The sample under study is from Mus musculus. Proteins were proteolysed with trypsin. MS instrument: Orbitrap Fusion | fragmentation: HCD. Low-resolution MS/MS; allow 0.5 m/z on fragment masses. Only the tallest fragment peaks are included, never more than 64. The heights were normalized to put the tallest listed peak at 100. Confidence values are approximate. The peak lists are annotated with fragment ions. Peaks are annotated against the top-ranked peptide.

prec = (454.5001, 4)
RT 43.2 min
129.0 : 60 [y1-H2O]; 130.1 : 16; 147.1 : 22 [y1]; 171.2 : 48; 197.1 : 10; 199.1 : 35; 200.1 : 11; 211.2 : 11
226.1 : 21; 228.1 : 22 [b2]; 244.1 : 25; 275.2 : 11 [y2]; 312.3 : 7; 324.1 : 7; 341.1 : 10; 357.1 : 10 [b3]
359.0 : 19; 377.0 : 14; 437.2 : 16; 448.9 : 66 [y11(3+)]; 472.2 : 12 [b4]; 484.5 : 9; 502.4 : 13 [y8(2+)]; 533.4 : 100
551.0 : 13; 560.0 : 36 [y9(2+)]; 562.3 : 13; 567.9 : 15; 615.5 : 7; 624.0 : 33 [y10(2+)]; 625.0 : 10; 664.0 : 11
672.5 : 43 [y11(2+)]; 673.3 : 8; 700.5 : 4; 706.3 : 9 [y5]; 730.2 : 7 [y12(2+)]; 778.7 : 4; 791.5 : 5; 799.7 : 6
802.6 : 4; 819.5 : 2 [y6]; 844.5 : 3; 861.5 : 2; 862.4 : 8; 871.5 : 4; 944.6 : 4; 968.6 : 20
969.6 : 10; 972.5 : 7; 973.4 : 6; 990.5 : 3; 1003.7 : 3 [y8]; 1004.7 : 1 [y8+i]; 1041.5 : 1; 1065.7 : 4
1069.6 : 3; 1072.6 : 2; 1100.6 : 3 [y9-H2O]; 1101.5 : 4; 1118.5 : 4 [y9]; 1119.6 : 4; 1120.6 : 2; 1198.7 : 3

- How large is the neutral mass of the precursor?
  Computed: 1813.971 Da. Method: (m/z − 1.00728) × 4.

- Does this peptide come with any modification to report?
  No, nothing to report.

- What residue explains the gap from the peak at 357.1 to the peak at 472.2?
  A residue mass of 115.0, that of aspartate (D), matches the observed gap of 115.1.

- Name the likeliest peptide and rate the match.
    INEDPKDALLRQFQK - near certain, 99%

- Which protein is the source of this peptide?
  Kinesin-like protein KIF3A (Kif3a, P28741), residues 351 to 365.